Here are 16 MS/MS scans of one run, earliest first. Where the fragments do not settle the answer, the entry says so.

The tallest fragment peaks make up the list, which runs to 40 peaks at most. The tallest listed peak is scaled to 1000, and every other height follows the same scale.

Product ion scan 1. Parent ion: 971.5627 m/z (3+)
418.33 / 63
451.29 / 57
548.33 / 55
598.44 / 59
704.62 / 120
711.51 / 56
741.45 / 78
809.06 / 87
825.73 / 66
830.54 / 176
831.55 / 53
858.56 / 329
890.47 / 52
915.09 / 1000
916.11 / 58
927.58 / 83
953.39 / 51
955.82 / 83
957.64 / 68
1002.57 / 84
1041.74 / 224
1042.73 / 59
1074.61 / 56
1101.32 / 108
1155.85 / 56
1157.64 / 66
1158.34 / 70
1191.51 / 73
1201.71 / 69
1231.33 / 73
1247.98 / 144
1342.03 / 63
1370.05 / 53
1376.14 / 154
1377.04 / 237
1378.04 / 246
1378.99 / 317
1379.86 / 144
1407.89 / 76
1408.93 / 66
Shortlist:
1. (tmtpro)-IIALDGDTK(tmtpro)NSTFSEIFK(tmtpro) isolated at M+1, 0.99
Modifications: a TMTpro tag on the N-terminus, a TMTpro tag on K9 and a TMTpro tag on K18 | Chemical formula: C114[13C]21H218N24[15N]6O39
Peak labels: 418.33 = b1; 451.29 = y1; 598.44 = y2; 711.51 = y3; 825.73 = b10^2; 830.54 = b5; 831.55 = b5 M+1; 927.58 = y5; 955.82 = y11^2; 1002.57 = b7; 1041.74 = y13^2; 1074.61 = y6; 1101.32 = b15^2; 1155.85 = y15^2; 1191.51 = y16^2; 1231.33 = b17^2; 1247.98 = y17^2; 1377.04 = y9; 1378.04 = y9 M+1

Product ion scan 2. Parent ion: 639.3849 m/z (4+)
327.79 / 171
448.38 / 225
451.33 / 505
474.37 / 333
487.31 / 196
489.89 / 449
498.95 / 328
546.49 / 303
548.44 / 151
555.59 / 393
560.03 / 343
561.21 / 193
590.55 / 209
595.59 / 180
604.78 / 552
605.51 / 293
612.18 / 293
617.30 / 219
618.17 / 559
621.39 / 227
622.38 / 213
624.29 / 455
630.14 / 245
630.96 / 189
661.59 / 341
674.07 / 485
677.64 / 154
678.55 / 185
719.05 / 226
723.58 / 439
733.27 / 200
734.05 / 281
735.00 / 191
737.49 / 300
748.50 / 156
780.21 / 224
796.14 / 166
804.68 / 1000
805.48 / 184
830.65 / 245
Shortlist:
1. (tmtpro)-LVHLQTLVLN(deam)GNPLLHAQLR, 0.95
Modifications: a TMTpro tag on the N-terminus and deamidation on N10 | Chemical formula: C110[13C]7H197N31[15N]2O30
Peak labels: 327.79 = b3^2; 448.38 = b5^2; 474.37 = y8^2; 487.31 = y4; 498.95 = b6^2; 555.59 = b7^2; 560.03 = y10^2; 617.30 = y11^2; 624.29 = y5; 661.59 = b9^2; 674.07 = y12^2; 719.05 = b10^2; 723.58 = y13^2; 737.49 = y6; 780.21 = y14^2; 804.68 = b12^2; 830.65 = y15^2

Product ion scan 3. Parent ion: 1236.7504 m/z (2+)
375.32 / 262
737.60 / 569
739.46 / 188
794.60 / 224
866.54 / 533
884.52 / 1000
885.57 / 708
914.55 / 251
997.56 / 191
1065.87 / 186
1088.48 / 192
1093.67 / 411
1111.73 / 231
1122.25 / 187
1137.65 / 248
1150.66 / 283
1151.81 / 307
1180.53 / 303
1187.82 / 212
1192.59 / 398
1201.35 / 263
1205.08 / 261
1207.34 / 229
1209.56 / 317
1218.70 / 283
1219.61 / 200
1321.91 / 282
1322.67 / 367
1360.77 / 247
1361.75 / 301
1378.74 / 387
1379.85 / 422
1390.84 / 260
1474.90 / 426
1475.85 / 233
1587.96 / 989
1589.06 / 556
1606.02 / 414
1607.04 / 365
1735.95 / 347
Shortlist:
1. (tmtpro)-K(tmtpro)EGGLGPLNIPLLADVTR isolated at M+1, 0.90
Modifications: a TMTpro tag on the N-terminus and a TMTpro tag on K1 | Chemical formula: C99[13C]14H193N25[15N]4O31
Peak labels: 375.32 = y3; 737.60 = b1; 794.60 = b10^2 or y16-H2O^2; 866.54 = b2; 884.52 = y8; 885.57 = y8 M+1; 997.56 = y9; 1093.67 = b5; 1111.73 = y10; 1150.66 = b6; 1321.91 = y12; 1360.77 = b8 or y13-H2O; 1361.75 = y13-NH3; 1378.74 = y13; 1474.90 = b9; 1475.85 = b9 M+1; 1587.96 = b10; 1589.06 = b10 M+1; 1606.02 = y16; 1607.04 = y16 M+1

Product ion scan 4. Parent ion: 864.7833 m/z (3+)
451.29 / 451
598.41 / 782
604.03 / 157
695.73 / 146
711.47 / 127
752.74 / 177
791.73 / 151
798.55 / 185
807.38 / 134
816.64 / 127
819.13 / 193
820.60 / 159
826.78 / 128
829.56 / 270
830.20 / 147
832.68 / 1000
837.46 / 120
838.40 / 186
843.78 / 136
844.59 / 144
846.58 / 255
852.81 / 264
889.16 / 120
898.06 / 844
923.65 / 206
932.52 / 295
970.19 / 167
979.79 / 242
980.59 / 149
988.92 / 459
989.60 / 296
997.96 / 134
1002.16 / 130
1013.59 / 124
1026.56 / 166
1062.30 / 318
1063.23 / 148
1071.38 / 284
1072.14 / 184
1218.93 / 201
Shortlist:
1. (tmtpro)-LTGGYMVM(ox)GDSFNTSLFK(tmtpro), 0.70
2. (tmtpro)-LTGGYM(ox)VMGDSFNTSLFK(tmtpro), 0.15
The site of the modification is ambiguous.
Peak labels (first sequence): 451.29 = y1; 598.41 = y2; 711.47 = y3; 798.55 = y4; 838.40 = b13-H2O^2; 889.16 = b14-H2O^2; 898.06 = b14^2; 932.52 = b15-H2O^2; 988.92 = b16-H2O^2; 997.96 = b16^2; 1013.59 = y6; 1026.56 = b7; 1071.38 = b17^2

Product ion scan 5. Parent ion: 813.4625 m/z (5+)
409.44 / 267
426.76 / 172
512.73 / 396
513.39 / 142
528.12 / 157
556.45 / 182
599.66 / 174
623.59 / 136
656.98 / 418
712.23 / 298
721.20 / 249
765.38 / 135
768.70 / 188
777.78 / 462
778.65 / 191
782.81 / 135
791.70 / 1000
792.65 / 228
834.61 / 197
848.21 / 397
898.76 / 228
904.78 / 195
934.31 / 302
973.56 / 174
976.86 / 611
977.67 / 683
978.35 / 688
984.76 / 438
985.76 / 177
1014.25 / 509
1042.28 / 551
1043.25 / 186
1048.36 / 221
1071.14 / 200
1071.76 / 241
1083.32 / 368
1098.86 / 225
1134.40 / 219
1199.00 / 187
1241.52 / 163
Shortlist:
1. (tmtpro)-K(tmtpro)DGN(deam)ASGTTLLEALDC(cam)ILPPTRPTDK(tmtpro)PLR, 0.75
2. (tmtpro)-K(tmtpro)DGNASGTTLLEALDC(cam)ILPPTRPTDK(tmtpro)PLR isolated at M+1, 0.20
The 1 Da shift has two readings: isotope or deamidation.
Peak labels (first sequence): 409.44 = y4^2; 426.76 = b2^2; 512.73 = b4^2; 656.98 = y14^3; 777.78 = b10^2; 791.70 = y11^2; 834.61 = b11^2 or b2-H2O; 848.21 = y12^2; 904.78 = y13^2; 984.76 = y14^2; 1014.25 = y25^3; 1042.28 = y15^2; 1083.32 = b25^3; 1098.86 = y16^2; 1134.40 = y17^2; 1199.00 = y18^2; 1241.52 = b18^2

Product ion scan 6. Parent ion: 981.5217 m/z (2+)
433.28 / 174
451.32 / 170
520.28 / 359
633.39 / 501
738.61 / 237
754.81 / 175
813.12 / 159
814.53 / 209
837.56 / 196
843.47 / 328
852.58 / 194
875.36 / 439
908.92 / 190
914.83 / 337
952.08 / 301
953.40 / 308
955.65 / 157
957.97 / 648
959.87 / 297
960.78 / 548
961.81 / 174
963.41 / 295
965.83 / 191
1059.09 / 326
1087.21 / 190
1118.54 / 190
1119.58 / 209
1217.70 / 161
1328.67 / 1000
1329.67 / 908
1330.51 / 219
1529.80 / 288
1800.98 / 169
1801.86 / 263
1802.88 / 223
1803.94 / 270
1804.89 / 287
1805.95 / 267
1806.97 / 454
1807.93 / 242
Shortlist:
1. (tmtpro)-GASLPLGFTFSFPC(cam)R isolated at M+1, 0.99
Modifications: a TMTpro tag on the N-terminus and carbamidomethylation on C14 | Chemical formula: C85[13C]7H138N20[15N]2O23S
Peak labels: 433.28 = b2; 520.28 = b3; 633.39 = b4; 843.47 = b6; 1118.54 = y9; 1328.67 = y11; 1329.67 = y11 M+1; 1529.80 = b12

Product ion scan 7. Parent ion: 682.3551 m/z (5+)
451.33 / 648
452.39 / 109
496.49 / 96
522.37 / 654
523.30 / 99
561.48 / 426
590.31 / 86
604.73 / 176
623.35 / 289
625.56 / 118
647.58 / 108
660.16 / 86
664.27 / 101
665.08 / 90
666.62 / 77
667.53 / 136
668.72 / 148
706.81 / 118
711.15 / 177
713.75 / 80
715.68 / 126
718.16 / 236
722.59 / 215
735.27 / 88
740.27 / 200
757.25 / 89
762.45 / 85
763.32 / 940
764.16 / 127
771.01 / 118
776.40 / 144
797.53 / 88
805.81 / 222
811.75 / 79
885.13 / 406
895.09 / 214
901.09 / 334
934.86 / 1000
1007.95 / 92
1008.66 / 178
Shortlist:
1. (tmtpro)-SGPFGQIFRPDN(deam)FVFGQSGAGNNWAK(tmtpro), 0.65
2. (tmtpro)-SGPFGQ(deam)IFRPDNFVFGQSGAGNNWAK(tmtpro), 0.10
The site of the modification is ambiguous.
Peak labels (first sequence): 451.33 = y1; 452.39 = y1 M+1; 522.37 = y2; 523.30 = y2 M+1; 561.48 = y8^2; 771.01 = y12^2; 885.13 = b13^2; 934.86 = b14^2; 1007.95 = b15^2

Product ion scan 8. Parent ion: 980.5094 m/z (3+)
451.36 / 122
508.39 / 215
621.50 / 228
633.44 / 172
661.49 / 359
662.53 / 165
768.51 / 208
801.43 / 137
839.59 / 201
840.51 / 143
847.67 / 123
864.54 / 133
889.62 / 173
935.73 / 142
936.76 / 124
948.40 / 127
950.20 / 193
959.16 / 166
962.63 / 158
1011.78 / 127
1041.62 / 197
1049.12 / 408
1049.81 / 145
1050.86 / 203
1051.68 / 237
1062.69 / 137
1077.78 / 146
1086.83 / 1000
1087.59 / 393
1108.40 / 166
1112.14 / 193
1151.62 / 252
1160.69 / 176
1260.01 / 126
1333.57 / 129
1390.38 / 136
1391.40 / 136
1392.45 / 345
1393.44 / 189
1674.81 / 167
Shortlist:
1. (tmtpro)-AFDYFNLAANAGN(deam)SHAMAFLGK(tmtpro), 0.75
2. (tmtpro)-AFDYFNLAAN(deam)AGNSHAMAFLGK(tmtpro), 0.20
The site of the modification is ambiguous.
Peak labels (first sequence): 451.36 = y1; 508.39 = y2; 621.50 = y3; 633.44 = y9^2; 768.51 = y4; 801.43 = b4; 839.59 = y5; 847.67 = y14^2; 948.40 = b5; 950.20 = b15^2; 1041.62 = y7; 1050.86 = b17^2; 1062.69 = b6; 1077.78 = b18-H2O^2; 1086.83 = b18^2; 1674.81 = b13

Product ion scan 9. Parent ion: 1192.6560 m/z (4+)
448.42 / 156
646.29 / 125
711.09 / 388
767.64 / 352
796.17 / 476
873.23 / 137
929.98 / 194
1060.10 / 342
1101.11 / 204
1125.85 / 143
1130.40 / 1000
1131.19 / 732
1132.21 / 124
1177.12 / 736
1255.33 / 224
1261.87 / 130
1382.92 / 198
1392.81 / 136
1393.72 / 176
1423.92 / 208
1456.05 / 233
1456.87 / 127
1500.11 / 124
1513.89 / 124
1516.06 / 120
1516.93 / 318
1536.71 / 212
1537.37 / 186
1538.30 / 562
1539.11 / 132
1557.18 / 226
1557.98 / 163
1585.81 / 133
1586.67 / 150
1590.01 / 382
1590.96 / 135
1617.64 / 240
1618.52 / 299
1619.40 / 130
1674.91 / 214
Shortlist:
1. (tmtpro)-TGK(tmtpro)PLSVELGPGIM(ox)GAIFDGIQRPLSDISSQTQSIYIPR isolated at M+1, 0.35
2. (tmtpro)-TGK(tmtpro)PLSVELGPGIM(ox)GAIFDGIQRPLSDISSQTQ(deam)SIYIPR, 0.15
3. (tmtpro)-TGK(tmtpro)PLSVELGPGIM(ox)GAIFDGIQRPLSDISSQ(deam)TQSIYIPR, 0.15
4. (tmtpro)-TGK(tmtpro)PLSVELGPGIM(ox)GAIFDGIQ(deam)RPLSDISSQTQSIYIPR, 0.15
Peak labels (first sequence): 448.42 = b3^2; 646.29 = b7^2; 711.09 = b8^2; 767.64 = b9^2; 796.17 = b10^2; 873.23 = b12^2; 929.98 = b13^2; 1125.85 = b27^3; 1130.40 = y20^2; 1392.81 = y12; 1516.06 = b9-H2O; 1516.93 = b9-NH3; 1586.67 = b25^2; 1617.64 = y30^2

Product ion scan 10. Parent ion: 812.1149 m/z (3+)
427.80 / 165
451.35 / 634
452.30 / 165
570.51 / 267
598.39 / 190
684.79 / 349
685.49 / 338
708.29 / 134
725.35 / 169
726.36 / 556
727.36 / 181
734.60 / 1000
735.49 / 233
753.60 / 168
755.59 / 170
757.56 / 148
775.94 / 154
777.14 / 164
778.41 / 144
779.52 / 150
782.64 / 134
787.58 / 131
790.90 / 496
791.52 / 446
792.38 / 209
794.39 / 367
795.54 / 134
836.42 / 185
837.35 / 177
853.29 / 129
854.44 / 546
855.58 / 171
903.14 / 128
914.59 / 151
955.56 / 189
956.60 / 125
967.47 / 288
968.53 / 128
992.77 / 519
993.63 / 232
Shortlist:
1. (tmtpro)-LNLFYLANDVIQ(deam)NC(cam)K(tmtpro), 0.50
2. (tmtpro)-LNLFYLANDVIQN(deam)C(cam)K(tmtpro), 0.40
The site of the modification is ambiguous.
Peak labels (first sequence): 427.80 = y4^2; 451.35 = y1; 452.30 = y1 M+1; 570.51 = b7^2; 684.79 = b9^2; 725.35 = y3; 734.60 = b10^2; 790.90 = b11^2; 836.42 = y4-H2O; 854.44 = y4; 955.56 = b5; 956.60 = b5 M+1; 967.47 = y5; 968.53 = y5 M+1; 992.77 = b14^2

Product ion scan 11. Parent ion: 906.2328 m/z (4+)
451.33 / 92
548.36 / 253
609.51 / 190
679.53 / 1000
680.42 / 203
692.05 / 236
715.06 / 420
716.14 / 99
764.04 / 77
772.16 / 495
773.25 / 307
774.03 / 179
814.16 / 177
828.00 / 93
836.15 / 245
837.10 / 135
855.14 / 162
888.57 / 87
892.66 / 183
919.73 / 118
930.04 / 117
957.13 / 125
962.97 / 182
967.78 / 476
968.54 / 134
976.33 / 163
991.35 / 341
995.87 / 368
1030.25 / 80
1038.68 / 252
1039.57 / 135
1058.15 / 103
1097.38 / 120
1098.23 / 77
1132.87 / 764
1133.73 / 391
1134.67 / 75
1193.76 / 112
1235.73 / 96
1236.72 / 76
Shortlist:
1. (tmtpro)-LGLALNYSVFYYEIQNAPEQAC(cam)HLAK(tmtpro) isolated at M+1, 0.90
Modifications: a TMTpro tag on the N-terminus, carbamidomethylation on C22 and a TMTpro tag on K26 | Chemical formula: C154[13C]14H256N36[15N]4O46S
Peak labels: 451.33 = y1; 679.53 = y9^2; 715.06 = y10^2; 772.16 = y11^2 or y4; 836.15 = y12^2; 855.14 = b12^2; 892.66 = y13^2; 919.73 = b13^2; 957.13 = y14^2; 976.33 = b14^2; 1038.68 = y15^2; 1097.38 = b16^2; 1132.87 = b17^2; 1193.76 = y17^2; 1235.73 = b9

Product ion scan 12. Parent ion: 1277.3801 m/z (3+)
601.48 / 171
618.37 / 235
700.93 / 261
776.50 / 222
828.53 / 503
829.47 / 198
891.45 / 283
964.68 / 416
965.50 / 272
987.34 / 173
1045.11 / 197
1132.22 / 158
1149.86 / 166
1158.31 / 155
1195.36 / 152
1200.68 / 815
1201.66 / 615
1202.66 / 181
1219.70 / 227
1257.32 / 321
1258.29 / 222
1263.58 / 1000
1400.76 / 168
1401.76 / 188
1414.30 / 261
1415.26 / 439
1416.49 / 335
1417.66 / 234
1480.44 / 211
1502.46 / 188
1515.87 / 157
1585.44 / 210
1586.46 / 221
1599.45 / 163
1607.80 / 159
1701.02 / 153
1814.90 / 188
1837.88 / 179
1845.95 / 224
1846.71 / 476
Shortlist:
1. (tmtpro)-ISLPLPNFSSLNLRETN(deam)LDSLPLVDTHSK(tmtpro), 0.25
2. (tmtpro)-ISLPLPN(deam)FSSLNLRETNLDSLPLVDTHSK(tmtpro), 0.25
3. (tmtpro)-ISLPLPNFSSLN(deam)LRETNLDSLPLVDTHSK(tmtpro), 0.20
The site of the modification is ambiguous.
Peak labels (first sequence): 618.37 = b3; 700.93 = y10^2; 776.50 = y4; 828.53 = b5; 829.47 = b5 M+1; 891.45 = y5; 987.34 = y15^2; 1158.31 = b18^2; 1200.68 = y8; 1201.66 = y8 M+1; 1400.76 = y10; 1515.87 = y11; 1701.02 = b13

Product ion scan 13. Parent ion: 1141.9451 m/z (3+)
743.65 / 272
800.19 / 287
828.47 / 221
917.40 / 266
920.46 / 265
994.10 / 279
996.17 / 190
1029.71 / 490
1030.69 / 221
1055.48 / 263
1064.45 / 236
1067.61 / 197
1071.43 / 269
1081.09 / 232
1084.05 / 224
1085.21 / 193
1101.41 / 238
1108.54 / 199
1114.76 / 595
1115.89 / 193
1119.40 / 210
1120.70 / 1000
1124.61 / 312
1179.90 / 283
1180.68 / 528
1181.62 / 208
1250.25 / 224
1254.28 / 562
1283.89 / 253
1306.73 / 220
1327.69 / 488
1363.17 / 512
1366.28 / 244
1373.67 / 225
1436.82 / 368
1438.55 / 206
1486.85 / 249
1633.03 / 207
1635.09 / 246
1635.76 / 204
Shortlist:
1. (tmtpro)-ILYLINQGEHLGTTEATEAFFAM(ox)TK(tmtpro) isolated at M+1, 0.55
Peak labels: 743.65 = b10^2; 800.19 = b11^2; 828.47 = b12^2; 917.40 = y5; 920.46 = b5; 994.10 = b15^2; 1029.71 = b16^2; 1064.45 = y6; 1179.90 = b19^2; 1327.69 = b21^2; 1363.17 = b22^2; 1436.82 = y10; 1486.85 = b24^2

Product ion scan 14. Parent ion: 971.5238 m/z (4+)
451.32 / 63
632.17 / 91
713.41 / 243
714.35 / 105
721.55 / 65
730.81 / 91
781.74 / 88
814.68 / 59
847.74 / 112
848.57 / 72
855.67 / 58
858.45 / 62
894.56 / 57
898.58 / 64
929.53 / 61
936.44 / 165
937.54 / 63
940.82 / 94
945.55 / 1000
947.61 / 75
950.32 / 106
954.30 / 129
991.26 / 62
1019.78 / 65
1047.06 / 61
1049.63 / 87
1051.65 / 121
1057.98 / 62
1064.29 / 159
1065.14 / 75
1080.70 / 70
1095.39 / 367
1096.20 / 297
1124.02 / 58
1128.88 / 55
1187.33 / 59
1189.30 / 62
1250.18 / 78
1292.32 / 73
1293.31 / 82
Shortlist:
1. (tmtpro)-ELLM(ox)GIFEMGWEK(tmtpro)PSPIQEESIPIALSGR isolated at M+1, 0.55
Peak labels: 713.41 = y7; 714.35 = y7 M+1; 847.74 = y16^2; 1095.39 = b13^2; 1187.33 = b15^2; 1292.32 = b17^2

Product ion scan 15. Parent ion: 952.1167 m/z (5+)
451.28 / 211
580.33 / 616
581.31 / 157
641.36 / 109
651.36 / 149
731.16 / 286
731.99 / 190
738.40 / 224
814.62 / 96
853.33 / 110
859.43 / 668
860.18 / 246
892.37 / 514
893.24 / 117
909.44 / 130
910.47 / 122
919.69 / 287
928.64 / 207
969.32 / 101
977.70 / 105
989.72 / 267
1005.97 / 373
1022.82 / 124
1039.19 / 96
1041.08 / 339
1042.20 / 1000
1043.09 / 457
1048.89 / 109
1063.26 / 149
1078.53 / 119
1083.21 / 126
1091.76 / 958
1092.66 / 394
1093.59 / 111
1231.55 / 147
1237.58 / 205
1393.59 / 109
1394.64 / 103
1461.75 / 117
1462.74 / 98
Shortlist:
1. (tmtpro)-FDGALN(deam)VDLTEFQTNLVPYPRIHFPLATYAPVISAEK(tmtpro), 0.40
2. (tmtpro)-FDGALNVDLTEFQTN(deam)LVPYPRIHFPLATYAPVISAEK(tmtpro), 0.30
3. (tmtpro)-FDGALNVDLTEFQ(deam)TNLVPYPRIHFPLATYAPVISAEK(tmtpro), 0.05
The site of the modification is ambiguous.
Peak labels (first sequence): 451.28 = y1; 580.33 = y2; 581.31 = y2 M+1; 641.36 = y9^2; 651.36 = y3; 738.40 = y4; 814.62 = b12^2; 1237.58 = b30^3

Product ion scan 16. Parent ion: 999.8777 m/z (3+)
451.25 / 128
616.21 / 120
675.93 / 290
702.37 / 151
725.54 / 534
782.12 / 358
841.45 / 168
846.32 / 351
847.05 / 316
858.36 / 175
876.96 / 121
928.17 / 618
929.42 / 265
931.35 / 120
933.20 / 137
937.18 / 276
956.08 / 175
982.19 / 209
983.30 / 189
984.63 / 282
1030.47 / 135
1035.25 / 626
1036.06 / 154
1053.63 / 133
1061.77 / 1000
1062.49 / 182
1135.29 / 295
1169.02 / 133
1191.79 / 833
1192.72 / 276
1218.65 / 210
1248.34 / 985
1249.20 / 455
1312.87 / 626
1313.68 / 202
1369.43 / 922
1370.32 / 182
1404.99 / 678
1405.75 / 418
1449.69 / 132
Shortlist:
1. (tmtpro)-IGVGAPVYM(ox)AAVLEYLTAEILELAGN, 0.90
Modifications: a TMTpro tag on the N-terminus and oxidation on M9 | Chemical formula: C131[13C]7H222N28[15N]2O41S
Peak labels: 616.21 = y6; 675.93 = b11^2; 702.37 = b5; 725.54 = b12^2; 782.12 = b13^2; 841.45 = y8-NH3; 846.32 = b14^2; 858.36 = y8; 928.17 = b15^2; 984.63 = b16^2; 1030.47 = y10; 1035.25 = b17^2; 1061.77 = b8 or b18-H2O^2; 1135.29 = b19^2; 1191.79 = b20^2; 1248.34 = b21^2; 1312.87 = b22^2; 1369.43 = b23^2; 1404.99 = b24^2; 1449.69 = b12

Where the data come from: Species sampled: Homo sapiens. Sample details: material: retina (macular punch inferior to fovea); mixed in multiplex: post-mortem interval 12 h and 18 h, 7 donors; fraction: high pH fraction 34% acetonitrile. Proteins were proteolysed with trypsin. How were the spectra acquired? On Orbitrap Eclipse, using CID. Fragment masses are of low resolution, good to about 0.5 m/z.